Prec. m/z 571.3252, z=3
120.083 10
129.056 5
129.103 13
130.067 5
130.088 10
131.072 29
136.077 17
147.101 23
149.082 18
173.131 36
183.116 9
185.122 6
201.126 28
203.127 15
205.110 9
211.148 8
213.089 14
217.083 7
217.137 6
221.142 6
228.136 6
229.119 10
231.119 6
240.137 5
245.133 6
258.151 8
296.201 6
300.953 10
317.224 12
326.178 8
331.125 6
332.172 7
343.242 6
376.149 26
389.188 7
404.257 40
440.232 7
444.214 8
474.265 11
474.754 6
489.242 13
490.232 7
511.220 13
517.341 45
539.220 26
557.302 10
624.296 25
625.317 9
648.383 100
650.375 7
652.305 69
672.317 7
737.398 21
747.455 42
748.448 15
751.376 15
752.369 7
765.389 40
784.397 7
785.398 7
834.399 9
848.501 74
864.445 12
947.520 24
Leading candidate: LPDYYLVTVMLSGIK (prob. 99%)
Calculated mass: 1710.9266 Da | From protein: Staphylococcal nuclease domain-containing protein 1 (SND1, Q7KZF4) | Protein's organism: Homo sapiens | Precursor neutral mass: 1710.954 Da | Order not shown by the fragments: L1-P2, G13-K15
Peak identities:
120.083 10 unassigned
129.056 5 unassigned
129.103 13 y1-H2O
130.067 5 unassigned
130.088 10 y1-NH3
131.072 29 unassigned
136.077 17 imm(Y)
147.101 23 unassigned
149.082 18 unassigned
173.131 36 VT-CO internal
183.116 9 VT-H2O internal
185.122 6 unassigned
201.126 28 VT internal
203.127 15 unassigned
205.110 9 unassigned
211.148 8 b2
213.089 14 PD internal
217.083 7 unassigned
217.137 6 unassigned
221.142 6 unassigned
228.136 6 unassigned
229.119 10 unassigned
231.119 6 VM internal
240.137 5 unassigned
245.133 6 ML internal
258.151 8 unassigned
296.201 6 unassigned
300.953 10 unassigned
317.224 12 y3
326.178 8 b3
331.125 6 unassigned
332.172 7 unassigned
343.242 6 unassigned
376.149 26 unassigned
389.188 7 MLSG internal
404.257 40 y4
440.232 7 unassigned
444.214 8 unassigned
474.265 11 unassigned
474.754 6 unassigned
489.242 13 b4
490.232 7 unassigned
511.220 13 unassigned
517.341 45 y5
539.220 26 PDYY internal
557.302 10 unassigned
624.296 25 unassigned
625.317 9 unassigned
648.383 100 y6
650.375 7 unassigned
652.305 69 b5
672.317 7 unassigned
737.398 21 a6
747.455 42 y7
748.448 15 unassigned
751.376 15 PDYYLV internal
752.369 7 unassigned
765.389 40 b6
784.397 7 unassigned
785.398 7 unassigned
834.399 9 unassigned
848.501 74 y8
864.445 12 unassigned
947.520 24 unassigned

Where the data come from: Sample species: Homo sapiens. Sample details: strain: HK-2; material: cells. The protein sample was treated with trypsin for digestion. Precursors were fragmented using HCD; instrument: Q Exactive.